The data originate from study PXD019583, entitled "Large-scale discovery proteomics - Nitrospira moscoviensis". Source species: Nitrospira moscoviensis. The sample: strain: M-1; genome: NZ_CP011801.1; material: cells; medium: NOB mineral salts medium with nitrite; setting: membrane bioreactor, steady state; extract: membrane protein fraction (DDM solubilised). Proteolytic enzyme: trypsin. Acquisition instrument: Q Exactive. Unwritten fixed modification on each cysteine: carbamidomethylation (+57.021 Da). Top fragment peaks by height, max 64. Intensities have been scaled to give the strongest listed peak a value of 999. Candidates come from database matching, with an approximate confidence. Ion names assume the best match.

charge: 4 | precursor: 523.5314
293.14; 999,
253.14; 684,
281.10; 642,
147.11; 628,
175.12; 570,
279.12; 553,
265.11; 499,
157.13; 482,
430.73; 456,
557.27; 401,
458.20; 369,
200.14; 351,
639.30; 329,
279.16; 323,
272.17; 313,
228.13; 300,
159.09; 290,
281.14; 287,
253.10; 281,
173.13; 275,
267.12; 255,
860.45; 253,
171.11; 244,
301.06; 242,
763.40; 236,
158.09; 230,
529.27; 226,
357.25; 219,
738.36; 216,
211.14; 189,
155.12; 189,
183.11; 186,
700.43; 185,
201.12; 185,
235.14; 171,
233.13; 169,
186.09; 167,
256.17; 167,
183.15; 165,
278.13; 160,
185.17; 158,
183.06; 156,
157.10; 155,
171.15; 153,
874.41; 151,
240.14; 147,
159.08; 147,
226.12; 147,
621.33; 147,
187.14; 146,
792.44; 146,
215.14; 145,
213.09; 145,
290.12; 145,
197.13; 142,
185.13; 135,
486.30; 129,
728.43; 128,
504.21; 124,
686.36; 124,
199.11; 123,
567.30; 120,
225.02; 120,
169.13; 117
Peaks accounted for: 147.11 -> y1, 792.44 -> y7, 458.20 -> b4, 557.27 -> b5, 874.41 -> b8, 357.25 -> y3-NH3, 728.43 -> y7-CH4SO, 159.08 -> a2, 529.27 -> a5
Suggested sequence: ADRDVPYGVVVQVM[+15.9949]DGVKK (prob. 90%)
Modifications: oxidation on M14 | Chemical formula: C91H151N25O29S | Error: +6.4 ppm | Explained intensity: 15% | Bonds covered: 5 of 18 | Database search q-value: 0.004